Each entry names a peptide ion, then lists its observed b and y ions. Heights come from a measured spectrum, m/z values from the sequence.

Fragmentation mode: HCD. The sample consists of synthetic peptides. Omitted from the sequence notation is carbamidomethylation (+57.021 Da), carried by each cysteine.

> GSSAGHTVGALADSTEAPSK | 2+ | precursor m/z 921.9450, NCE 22
331.198 82 y3
402.235 30 y4
497.210 44 b6
598.258 42 b7
632.325 14 y6
697.326 55 b8
719.357 39 y7
742.373 44 y15 2+
754.348 11 b9
770.884 40 y16 2+
806.402 19 y17 2+
825.385 23 b10
834.384 14 y8
849.918 21 y18 2+
905.421 32 y9
938.469 25 b11
1009.506 15 b12
1018.505 17 y10
1124.533 36 b13
1146.564 100 y12
1245.632 40 y13
1346.680 45 y14
1441.655 27 b16
1512.693 70 b17

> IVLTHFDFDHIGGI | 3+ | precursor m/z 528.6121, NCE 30
132.102 26 y1
189.123 13 y2
213.160 52 b2
246.145 11 y3
359.229 10 y4
579.272 66 y10 2+
611.315 9 y6
613.304 11 b10 2+
629.796 44 y11 2+
686.338 100 y12 2+
726.867 10 b13 2+
735.872 61 y13 2+
873.410 20 y8
1020.479 30 y9
1157.537 7 y10

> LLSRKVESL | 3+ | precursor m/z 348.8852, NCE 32
132.102 100 y1
219.134 87 y2
227.175 8 b2
299.705 3 b5 2+
349.240 6 b6 2+
366.224 4 y6 2+
409.740 64 y7 2+
457.277 21 b8 2+
466.282 55 y8 2+
470.309 6 b4
575.340 3 y5
598.404 7 b5
731.441 9 y6
818.473 45 y7